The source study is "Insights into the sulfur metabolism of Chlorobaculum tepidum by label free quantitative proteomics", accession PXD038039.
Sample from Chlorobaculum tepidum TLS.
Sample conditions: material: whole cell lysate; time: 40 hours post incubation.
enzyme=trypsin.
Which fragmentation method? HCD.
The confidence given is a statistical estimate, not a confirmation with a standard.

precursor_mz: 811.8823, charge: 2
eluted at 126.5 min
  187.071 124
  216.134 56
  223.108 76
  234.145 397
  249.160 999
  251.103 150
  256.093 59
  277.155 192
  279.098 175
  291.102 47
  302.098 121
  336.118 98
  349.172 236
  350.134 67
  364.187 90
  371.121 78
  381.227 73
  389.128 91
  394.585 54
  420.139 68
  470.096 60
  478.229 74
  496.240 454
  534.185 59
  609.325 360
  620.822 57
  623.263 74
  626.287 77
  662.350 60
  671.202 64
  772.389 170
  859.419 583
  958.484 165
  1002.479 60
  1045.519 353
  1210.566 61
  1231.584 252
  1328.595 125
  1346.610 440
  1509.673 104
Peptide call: IYDGESVSYLFDSK
Conf.: firm
Not ruled out: none
Calculated monoisotopic mass: 1621.7512 Da; Precursor mass error: -0.7 ppm; Matched intensity: 86%; Bonds covered: 11 of 13; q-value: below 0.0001; Protein: Ribose-phosphate pyrophosphokinase (prs, Q8KCQ2); Organism: Chlorobaculum tepidum; Residues the ladder does not order: G4-E5, S13-K14
Explained peaks: {"y2": 234.145, "y3": 349.172, "y4": 496.240, "y5": 609.325, "y6": 772.389, "y7": 859.419, "y8": 958.484, "y9": 1045.519, "y11": 1231.584, "y12": 1346.610, "y13": 1509.673, "b2": 277.155, "y2-18": 216.134, "y4-18": 478.229, "y12-18": 1328.595, "a2": 249.160, "a3": 364.187, "int GE": 187.071, "int SY-28": 223.108, "int SY": 251.103, "int YD": 279.098, "int DGE": 302.098, "int YDG": 336.118, "int FDS": 350.134, "int DGES": 389.128}